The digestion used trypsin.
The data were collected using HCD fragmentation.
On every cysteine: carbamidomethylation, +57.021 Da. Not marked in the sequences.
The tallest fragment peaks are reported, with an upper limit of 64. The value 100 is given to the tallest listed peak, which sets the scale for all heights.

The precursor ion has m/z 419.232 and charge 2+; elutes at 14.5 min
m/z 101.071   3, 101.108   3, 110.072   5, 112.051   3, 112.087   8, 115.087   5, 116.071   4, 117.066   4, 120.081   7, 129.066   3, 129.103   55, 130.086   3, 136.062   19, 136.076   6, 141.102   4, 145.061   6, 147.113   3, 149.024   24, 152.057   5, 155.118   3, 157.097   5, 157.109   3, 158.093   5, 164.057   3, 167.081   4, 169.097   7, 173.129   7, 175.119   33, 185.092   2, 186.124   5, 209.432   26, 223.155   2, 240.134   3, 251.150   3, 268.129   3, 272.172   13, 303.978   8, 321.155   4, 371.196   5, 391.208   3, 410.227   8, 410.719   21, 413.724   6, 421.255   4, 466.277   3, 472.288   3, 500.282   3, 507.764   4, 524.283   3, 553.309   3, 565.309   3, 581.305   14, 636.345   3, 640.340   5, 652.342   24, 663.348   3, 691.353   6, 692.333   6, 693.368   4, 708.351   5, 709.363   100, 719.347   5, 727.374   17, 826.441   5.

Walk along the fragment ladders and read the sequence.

Converting the precursor at m/z 419.232 (2+) to neutral mass gives 836.449 Da.

y-ion series, C-terminus onward, starting at 19.018 (water plus a proton):
y1 175.119: +156.101 = R
y3 466.277: +291.158 = possibly K + Y (order not shown)
y? 652.342: +186.065 = possibly W, or A + D, or E + G (order not shown)
y? 709.363: +57.021 = G
The gap from the last y ion to the whole peptide (MH+) is 128.09, which corresponds to K

b series | from N-terminus | start H+ (1.007):
b2 186.124: +185.117 = possibly G + K (order not shown)
b? 500.282: +314.158 = possibly K + W (order not shown)
b? 663.348: +163.066 = Y
Between the last b ion and the whole peptide (MH+ - H2O): 156.10 = R

b 500.282 plus y 466.277 differs from the neutral mass plus two protons by 128.09 = K

These steps get as far as KG(186.065 Da)KYR, leaving the gaps open.

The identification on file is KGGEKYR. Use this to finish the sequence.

186.065 Da is GE, whose residues add up to 186.064.
Its calculated mass is 836.450 Da, and the precursor gives 836.449.

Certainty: 98%
Labelled peaks: 101.108 a1, 112.087 immonium R-NH3, 136.076 immonium Y, 157.109 y1-H2O, 158.093 y1-NH3, 169.097 b2-NH3, 175.119 y1, 186.124 b2, 321.155 y2-NH3, 410.227 precursor-H2O(2+), 410.719 precursor-NH3(2+), 466.277 y3, 472.288 a5, 500.282 b5, 652.342 y5, 663.348 b6, 691.353 y6-H2O, 692.333 y6-NH3, 709.363 y6